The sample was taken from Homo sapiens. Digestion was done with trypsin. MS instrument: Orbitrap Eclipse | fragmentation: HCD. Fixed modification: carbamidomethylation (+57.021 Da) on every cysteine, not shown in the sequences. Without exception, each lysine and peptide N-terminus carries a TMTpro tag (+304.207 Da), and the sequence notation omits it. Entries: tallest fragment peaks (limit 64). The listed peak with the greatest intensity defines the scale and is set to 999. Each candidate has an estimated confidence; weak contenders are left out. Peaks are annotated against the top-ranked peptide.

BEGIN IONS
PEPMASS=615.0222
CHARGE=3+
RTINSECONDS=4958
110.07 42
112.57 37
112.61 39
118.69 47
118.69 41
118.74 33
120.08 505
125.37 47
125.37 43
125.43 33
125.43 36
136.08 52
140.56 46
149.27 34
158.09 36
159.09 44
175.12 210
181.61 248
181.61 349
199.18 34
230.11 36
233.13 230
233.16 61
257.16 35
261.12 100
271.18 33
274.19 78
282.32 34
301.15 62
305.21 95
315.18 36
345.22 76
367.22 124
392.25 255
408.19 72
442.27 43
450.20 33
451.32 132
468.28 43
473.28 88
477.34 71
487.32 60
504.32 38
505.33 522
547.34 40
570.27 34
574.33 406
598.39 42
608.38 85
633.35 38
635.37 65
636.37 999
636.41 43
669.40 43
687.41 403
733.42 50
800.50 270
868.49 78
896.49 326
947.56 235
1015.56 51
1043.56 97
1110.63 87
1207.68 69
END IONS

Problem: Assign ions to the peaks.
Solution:
- 175.12: y1 +R
- 274.19: y2 +V
- 345.22: y3 +A
- 473.28: y4 +Q
- 574.33: y5 +T
- 687.41: y6 +L
- 800.50: y7 +L
- 947.56: y8 +F
- 1110.63: y9 +Y
- 1207.68: y10 +P
- 392.25: b1 +S
- 505.33: b2 +L
- 636.37: b3 +M
- 733.42: b4 +P
- 896.49: b5 +Y
- 1043.56: b6 +F
- 158.09: y1-NH3
- 257.16: y2-NH3
- 669.40: y6-H2O
- 487.32: b2-H2O
- 477.34: a2
- 608.38: a3
- 868.49: a5
- 1015.56: a6
- 230.11: internal TQ
- 233.13: internal PY-CO
- 261.12: internal PY
- 301.15: internal TQA
- 408.19: internal PYF
- 120.08: F immonium
- 136.08: Y immonium
- 305.21: intact tag

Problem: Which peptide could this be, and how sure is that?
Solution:
1. SLMPYFLLTQAVR [0.99]

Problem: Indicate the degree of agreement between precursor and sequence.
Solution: Calculation gives m/z 615.0205, hence an error of +2.7 ppm.

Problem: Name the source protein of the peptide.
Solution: 26S proteasome non-ATPase regulatory subunit 3 (PSMD3, O43242), residues 356 to 368.

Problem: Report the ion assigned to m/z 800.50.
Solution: Identity of m/z 800.50: y7 - the last 7 residues (LLTQAVR), charge 1+.